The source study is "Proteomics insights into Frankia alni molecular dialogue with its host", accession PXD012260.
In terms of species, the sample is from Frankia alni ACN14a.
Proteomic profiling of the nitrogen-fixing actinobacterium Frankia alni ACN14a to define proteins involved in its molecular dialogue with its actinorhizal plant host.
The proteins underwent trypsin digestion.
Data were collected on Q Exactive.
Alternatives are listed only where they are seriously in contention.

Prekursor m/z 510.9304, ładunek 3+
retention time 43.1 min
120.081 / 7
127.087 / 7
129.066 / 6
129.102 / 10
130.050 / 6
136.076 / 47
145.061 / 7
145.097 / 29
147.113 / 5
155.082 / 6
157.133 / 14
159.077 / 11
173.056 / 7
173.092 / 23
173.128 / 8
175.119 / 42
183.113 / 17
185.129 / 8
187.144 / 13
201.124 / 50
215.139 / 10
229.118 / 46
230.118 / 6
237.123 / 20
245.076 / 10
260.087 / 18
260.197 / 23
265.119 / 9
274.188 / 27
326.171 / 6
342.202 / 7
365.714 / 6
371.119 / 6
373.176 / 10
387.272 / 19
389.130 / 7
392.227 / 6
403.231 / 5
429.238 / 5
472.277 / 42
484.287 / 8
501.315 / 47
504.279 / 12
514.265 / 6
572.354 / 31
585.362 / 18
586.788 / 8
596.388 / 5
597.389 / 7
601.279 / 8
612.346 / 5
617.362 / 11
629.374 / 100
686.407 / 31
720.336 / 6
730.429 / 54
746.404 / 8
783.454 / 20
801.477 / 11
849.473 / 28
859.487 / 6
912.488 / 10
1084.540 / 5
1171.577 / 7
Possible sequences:
1. LDLSGDEATGANIVR [near certain]
Modifications: none
Chemical formula: C63H107N19O25
Calculated monoisotopic mass: 1529.7686 Da
Precursor mass error: +0.5 ppm
Bonds covered: 11 of 14
Measured neutral mass: 1529.769 Da
Residues whose order the peaks leave open: L1-D2, G5-D6, E7-A8
What each peak is: 175.119 -> y1, 274.188 -> y2, 387.272 -> y3, 501.315 -> y4, 572.354 -> y5, 629.374 -> y6, 730.429 -> y7, 365.714 -> y7²⁺, 229.118 -> b2, 342.202 -> b3, 429.238 -> b4, 601.279 -> b6, 484.287 -> y4-NH3, 612.346 -> y6-NH3, 783.454 -> y8-H2O, 392.227 -> y8-H2O²⁺, 912.488 -> y9-H2O, 514.265 -> y10-H2O²⁺, 1084.540 -> y11-H2O, 1171.577 -> y12-H2O, 586.788 -> y12-NH3²⁺, 201.124 -> a2, 129.066 -> internal-GA, 145.061 -> internal-SG, 159.077 -> internal-TG, 173.056 -> internal-GD, 245.076 -> internal-DE, 260.087 -> internal-SGD, 389.130 -> internal-SGDE
Likely also present: ATYTLPDLK (2+), giving 147.113 -> y1, 173.092 -> b2, 260.197 -> y2, 472.277 -> y4, 585.362 -> y5, 686.407 -> y6, 849.473 -> y7